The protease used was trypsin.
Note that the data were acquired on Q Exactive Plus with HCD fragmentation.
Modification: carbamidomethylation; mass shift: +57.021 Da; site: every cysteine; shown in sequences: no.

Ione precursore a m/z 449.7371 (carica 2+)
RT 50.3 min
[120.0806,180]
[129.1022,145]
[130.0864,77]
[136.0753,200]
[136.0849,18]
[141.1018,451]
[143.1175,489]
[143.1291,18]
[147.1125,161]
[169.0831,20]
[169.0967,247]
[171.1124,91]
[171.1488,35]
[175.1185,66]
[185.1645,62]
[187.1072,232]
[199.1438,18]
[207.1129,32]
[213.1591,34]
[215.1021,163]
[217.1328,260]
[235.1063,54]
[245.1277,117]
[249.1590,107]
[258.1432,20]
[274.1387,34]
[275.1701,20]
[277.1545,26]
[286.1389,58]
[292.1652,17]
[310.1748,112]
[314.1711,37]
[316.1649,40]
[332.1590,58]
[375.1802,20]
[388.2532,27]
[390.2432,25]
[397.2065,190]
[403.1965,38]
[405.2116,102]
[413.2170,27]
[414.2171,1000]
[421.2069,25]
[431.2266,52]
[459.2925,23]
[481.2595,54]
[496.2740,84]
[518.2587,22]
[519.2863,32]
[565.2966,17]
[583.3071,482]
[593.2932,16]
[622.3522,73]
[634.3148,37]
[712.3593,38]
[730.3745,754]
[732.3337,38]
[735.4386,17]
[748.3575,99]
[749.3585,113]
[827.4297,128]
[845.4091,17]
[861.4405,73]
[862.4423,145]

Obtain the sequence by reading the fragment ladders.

Precursor neutral mass is 897.460 Da (m/z 449.7371, charge state 2+).

y series, C-terminal end first, starting from the mass of water plus a proton (19.018):
y1 147.1125: +128.0947 = K
y2 310.1748: +163.0623 = Y
y3 397.2065: +87.0317 = S
y4 496.2740: +99.0675 = V
y5 583.3071: +87.0331 = S
y6 730.3745: +147.0674 = F
y7 827.4297: +97.0552 = P
From the last y ion to the whole peptide (MH+): 71.04 = A

b series, N-terminal end first, starting from the mass of a proton (1.007):
b2 169.0967: +168.0894 = a gap consistent with A + P
b3 316.1649: +147.0682 = F
b4 403.1965: +87.0316 = S

The peptide that matches is APFSVSYK, with a calculated mass of 897.460 Da.

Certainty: 0.99
Fragment ions:
414.2171: y7^2+
730.3745: y6
583.3071: y5
141.1018: a2
217.1328: int(PF-28)
169.0967: b2
187.1072: int(SV)
136.0753: Imm-Y
397.2065: y3
120.0806: Imm-F
147.1125: y1
129.1022: y1-18
827.4297: y7
245.1277: int(PF)
310.1748: y2
405.2116: y7-18^2+
496.2740: y4
130.0864: y1-17
332.1590: int(PFS)
235.1063: int(FS)
431.2266: int(PFSV)
316.1649: b3
403.1965: b4
712.3593: y6-18
274.1387: int(SVS)
207.1129: int(FS-28)
421.2069: int(FSVS)
518.2587: int(PFSVS)
292.1652: y2-18
565.2966: y5-18
Likely co-fragmented peptide: GIDVVLNDESKR/3 at m/z 448.91, with b2 171.1124, y1 175.1185, b3 286.1389, y3 390.2432, y4 519.2863, y5 634.3148, y6 748.3575, y7 861.4405